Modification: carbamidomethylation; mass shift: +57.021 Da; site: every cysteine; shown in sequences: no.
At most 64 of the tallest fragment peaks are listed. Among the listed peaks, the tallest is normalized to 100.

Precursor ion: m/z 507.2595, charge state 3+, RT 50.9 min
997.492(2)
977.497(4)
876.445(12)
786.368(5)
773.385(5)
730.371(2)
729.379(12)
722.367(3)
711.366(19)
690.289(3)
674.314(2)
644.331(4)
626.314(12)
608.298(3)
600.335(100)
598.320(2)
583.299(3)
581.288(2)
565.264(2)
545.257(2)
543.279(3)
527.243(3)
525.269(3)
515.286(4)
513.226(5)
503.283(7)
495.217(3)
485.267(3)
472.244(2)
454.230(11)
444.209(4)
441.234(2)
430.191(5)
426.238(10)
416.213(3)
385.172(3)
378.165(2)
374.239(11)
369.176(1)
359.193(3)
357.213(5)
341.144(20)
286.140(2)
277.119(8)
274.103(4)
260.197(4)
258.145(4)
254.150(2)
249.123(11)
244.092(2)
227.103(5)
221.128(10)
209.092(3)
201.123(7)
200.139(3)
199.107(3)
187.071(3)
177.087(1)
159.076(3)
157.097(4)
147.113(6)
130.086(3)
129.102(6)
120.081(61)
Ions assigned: 147.11 y1, 260.20 y2, 374.24 y3, 503.28 y4, 600.34 y5, 729.38 y6, 876.45 y7, 977.50 y8, 157.10 b2, 286.14 b3, 430.19 b5, 543.28 b6, 644.33 b7, 130.09 y1-17, 357.21 y3-17, 485.27 y4-18, 711.37 y6-18, 525.27 b6-18, 626.31 b7-18, 773.39 b8-18, 129.10 a2, 258.15 a3, 515.29 a6, 159.08 internal GE-28, 187.07 internal GE, 199.11 internal EP-28, 209.09 internal EP-18, 221.13 internal TF-28, 227.10 internal EP, 244.09 internal EN, 249.12 internal TF, 274.10 internal GES, 277.12 internal FE, 341.14 internal PEN, 359.19 internal SGLT, 378.17 internal TFE, 454.23 internal PENI, 120.08 immonium F
Potential peptides:
#1 VGESGLTFEPENIK (0.99)
Chemical formula: C67H106N16O24 | Calculated mass: 1518.7566 Da | Precursor error: +0.1 ppm | Matched intensity: 83% | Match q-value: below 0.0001 | Protein match: Phytocyanin domain-containing protein (SMACR_01105, A0A8S8ZU43) | Protein's organism: Sordaria macrospora | Stretches of unproven order: V1-G2, S4-G5

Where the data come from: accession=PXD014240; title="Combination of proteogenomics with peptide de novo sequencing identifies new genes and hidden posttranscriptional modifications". Organism of origin: Sordaria macrospora. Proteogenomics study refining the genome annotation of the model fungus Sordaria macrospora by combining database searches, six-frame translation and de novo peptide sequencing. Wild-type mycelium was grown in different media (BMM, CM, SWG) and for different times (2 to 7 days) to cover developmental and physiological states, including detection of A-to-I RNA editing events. Sample details: strain: R19027 (wild type); genotype: wild type; genome: PRJNA391581; material: mycelium; time: 7 days; medium: BMM liquid medium; method: trypsin digestion, pH 8. Digest: trypsin.